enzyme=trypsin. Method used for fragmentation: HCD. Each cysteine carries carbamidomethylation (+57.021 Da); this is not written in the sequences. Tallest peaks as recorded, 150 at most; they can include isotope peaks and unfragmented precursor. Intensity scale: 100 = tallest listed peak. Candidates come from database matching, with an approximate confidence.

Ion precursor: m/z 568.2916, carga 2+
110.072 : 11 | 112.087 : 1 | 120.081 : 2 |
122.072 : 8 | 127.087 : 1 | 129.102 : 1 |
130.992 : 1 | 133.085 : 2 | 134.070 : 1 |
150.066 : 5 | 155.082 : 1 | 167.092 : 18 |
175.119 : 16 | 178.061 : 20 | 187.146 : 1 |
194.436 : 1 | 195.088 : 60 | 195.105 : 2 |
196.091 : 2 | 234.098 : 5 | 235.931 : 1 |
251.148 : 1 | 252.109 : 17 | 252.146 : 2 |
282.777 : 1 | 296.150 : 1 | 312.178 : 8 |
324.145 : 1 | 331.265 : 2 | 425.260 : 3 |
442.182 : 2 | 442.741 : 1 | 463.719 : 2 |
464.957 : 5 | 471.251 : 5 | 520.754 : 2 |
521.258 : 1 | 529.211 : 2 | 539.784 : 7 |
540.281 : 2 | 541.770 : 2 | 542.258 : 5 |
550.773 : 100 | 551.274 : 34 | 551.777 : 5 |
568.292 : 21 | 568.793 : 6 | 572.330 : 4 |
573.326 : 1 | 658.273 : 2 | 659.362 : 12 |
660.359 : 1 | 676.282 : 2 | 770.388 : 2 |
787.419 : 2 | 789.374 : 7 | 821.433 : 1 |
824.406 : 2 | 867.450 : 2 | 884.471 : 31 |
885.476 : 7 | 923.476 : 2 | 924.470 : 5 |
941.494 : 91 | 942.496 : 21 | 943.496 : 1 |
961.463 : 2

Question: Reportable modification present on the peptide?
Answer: Negative.

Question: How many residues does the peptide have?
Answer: The peptide has 10 residues.

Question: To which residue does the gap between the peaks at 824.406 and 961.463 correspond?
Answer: The gap comes to 137.057. The residue that fits is histidine (H), residue mass 137.059.

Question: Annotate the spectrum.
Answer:
175.119  y1
312.178  y2
425.260  y3
572.330  y4
659.362  y5
787.419  y6
884.471  y7
442.741  y7^2
941.494  y8
471.251  y8^2
539.784  y9^2
195.088  b2
252.109  b3
824.406  b8
961.463  b9
770.388  y6-NH3
867.450  y7-NH3
923.476  y8-H2O
924.470  y8-NH3
234.098  b3-H2O
167.092  a2
568.292  precursor^2
127.087  internal GP-CO
155.082  internal GP
251.148  internal IH
110.072  imm H
112.087  imm R-NH3
120.081  imm F
196.091  b2 13C
540.281  y9^2 13C
568.793  precursor^2 13C
885.476  y7 13C
942.496  y8 13C
943.496  y8 13C2

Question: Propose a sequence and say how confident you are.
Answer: GHGPQSFIHR
Estimated probability: 0.99